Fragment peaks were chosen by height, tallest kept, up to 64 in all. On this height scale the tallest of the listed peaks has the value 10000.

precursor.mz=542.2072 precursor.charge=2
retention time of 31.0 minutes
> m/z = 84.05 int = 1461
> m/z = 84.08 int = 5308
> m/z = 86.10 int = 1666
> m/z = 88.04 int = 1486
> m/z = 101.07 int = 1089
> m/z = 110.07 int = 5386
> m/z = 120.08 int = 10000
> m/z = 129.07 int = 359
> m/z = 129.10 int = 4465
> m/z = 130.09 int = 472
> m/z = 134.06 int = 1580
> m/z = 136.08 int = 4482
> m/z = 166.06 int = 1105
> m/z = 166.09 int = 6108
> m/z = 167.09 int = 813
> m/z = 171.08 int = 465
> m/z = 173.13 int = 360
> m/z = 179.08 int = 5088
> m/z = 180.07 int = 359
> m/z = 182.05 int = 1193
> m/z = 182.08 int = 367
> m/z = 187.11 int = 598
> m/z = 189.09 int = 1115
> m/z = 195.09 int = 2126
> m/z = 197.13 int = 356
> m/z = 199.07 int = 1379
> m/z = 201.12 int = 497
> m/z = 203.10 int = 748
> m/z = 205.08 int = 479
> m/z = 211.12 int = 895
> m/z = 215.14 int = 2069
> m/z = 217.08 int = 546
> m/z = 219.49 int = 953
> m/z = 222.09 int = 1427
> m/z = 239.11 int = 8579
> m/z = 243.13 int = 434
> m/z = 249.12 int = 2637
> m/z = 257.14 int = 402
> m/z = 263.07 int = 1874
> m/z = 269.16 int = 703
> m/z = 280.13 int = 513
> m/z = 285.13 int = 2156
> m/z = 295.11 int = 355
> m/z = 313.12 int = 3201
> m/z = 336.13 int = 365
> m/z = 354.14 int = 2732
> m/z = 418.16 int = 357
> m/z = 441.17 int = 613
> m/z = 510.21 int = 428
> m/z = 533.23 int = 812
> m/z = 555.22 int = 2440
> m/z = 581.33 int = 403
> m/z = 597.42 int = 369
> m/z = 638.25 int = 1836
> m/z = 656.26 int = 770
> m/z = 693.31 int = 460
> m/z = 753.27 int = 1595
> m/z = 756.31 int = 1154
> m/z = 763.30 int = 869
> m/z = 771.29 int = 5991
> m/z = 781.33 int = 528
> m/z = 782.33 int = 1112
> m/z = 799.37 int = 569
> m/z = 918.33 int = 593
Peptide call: THDSNTDM[Oxidation]F
Certainty: almost certain
Alternative assignments: none in contention
Mods: oxidation on M8; Precursor mass error: +2.2 ppm; Bonds covered: 7 of 8; Species: Homo sapiens; Observed mass: 1082.400 Da; Residues the ladder does not order: T1-H2
Matched peaks:
166.09  y1+
313.12  y2+
239.11  b2+
354.14  b3+
441.17  b4+
555.22  b5+
656.26  b6+
771.29  b7+
918.33  b8+
249.12  y2-CH4SO+
295.11  y2-H2O+
336.13  b3-H2O+
638.25  b6-H2O+
211.12  a2+
510.21  precursor-CH4SO++
189.09  internal-TD-CO
199.07  internal-TD-H2O
217.08  internal-TD
263.07  internal-DM[Oxidation]
88.04  imm D
110.07  imm H
120.08  imm F

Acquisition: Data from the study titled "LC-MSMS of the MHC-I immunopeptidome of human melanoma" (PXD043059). Sample origin: Homo sapiens. Experimental condition: extract: MHC class I immunoprecipitated peptides. There was no protease digestion in this experiment. Which instrument? orbitrap.